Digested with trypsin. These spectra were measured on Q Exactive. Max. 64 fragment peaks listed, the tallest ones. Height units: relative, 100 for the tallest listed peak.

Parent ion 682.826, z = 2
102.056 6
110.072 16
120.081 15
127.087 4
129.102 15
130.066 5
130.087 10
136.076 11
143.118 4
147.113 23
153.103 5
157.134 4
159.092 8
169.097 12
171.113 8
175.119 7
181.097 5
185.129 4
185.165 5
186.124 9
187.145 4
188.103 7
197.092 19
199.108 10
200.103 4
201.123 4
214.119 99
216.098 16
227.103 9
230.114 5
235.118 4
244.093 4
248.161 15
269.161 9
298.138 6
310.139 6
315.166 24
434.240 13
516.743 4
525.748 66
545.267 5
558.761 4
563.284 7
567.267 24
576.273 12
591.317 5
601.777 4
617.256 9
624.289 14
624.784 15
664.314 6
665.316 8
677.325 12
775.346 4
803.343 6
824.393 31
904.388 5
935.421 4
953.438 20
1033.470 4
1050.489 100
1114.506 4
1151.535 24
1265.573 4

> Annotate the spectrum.
imm E	102.056
imm F	120.081
y(1)-H2O	129.102
y(1)-NH3	130.087
y(1)	147.113
imm W	159.092
internal TP-CO	171.113
internal TP-H2O	181.097
a(2)	186.124
internal NT-CO	188.103
b(2)-NH3	197.092
internal TP	199.108
b(2)	214.119
internal NT	216.098
internal PE	227.103
internal NE	244.093
y(2)	248.161
b(3)-NH3	298.138
b(3)	315.166
y(3)	434.240
y(8)-H2O++	516.743
y(8)++	525.748
y(4)-H2O	545.267
y(4)	563.284
y(9)-H2O++	567.267
y(9)++	576.273
internal PEFNE	617.256
y(10)-H2O++	624.289
y(10)-NH3++	624.784
y(5)	677.325
y(6)	824.393
y(7)-H2O	935.421
y(7)	953.438
y(8)-NH3	1033.470
y(8)	1050.489
y(9)	1151.535
y(10)	1265.573

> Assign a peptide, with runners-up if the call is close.
VNTPEFNEWTK [0.99]

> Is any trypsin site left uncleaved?
Zero.

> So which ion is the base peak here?
The ion at m/z 1050.489 is y(8), corresponding to the last 8 residues (PEFNEWTK), charge 1+.

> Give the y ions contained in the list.
y1, y2, y3, y4, y5, y6, y7, y8, y9 and y10.